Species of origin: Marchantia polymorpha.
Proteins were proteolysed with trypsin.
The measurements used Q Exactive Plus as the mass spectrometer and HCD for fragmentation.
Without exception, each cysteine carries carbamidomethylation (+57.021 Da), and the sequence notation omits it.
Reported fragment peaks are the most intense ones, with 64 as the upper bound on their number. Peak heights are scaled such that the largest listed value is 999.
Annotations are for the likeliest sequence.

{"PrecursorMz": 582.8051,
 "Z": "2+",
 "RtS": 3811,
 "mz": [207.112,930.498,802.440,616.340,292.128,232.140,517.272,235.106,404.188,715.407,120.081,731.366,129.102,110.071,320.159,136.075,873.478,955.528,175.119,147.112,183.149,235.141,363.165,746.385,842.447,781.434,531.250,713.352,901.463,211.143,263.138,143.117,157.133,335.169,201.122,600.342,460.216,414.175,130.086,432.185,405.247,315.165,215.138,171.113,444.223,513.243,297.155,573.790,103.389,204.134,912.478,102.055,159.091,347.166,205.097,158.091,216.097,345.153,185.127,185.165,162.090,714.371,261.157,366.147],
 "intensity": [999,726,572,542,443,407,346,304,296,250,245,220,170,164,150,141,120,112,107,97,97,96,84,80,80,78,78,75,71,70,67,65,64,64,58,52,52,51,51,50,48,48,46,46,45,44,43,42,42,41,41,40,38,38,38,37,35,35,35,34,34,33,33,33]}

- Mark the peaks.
  175.12,y(1) +R
232.14,y(2) +G
347.17,y(3) +D
404.19,y(4) +G
517.27,y(5) +I
616.34,y(6) +V
715.41,y(7) +V
802.44,y(8) +S
873.48,y(9) +A
930.50,y(10) +G
235.11,b(2) +SF
292.13,b(3) +G
363.17,b(4) +A
158.09,y(1)-NH3
345.15,b(4)-H2O
432.19,b(5)-H2O
531.25,b(6)-H2O
207.11,a(2)
335.17,a(4)
143.12,int(IG-CO)
171.11,int(IG)
205.10,int(FG)
216.10,int(GAS)
315.17,int(GASV)
120.08,imm F

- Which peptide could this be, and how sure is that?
  SFGASVVIGDGR
Assignment confidence: very high

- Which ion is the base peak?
  mz=207.112; ion=a(2); description=the first 2 residues (SF), charge 1+, minus CO

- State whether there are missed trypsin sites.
  Zero missed sites.

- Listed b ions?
  b2, b3 and b4.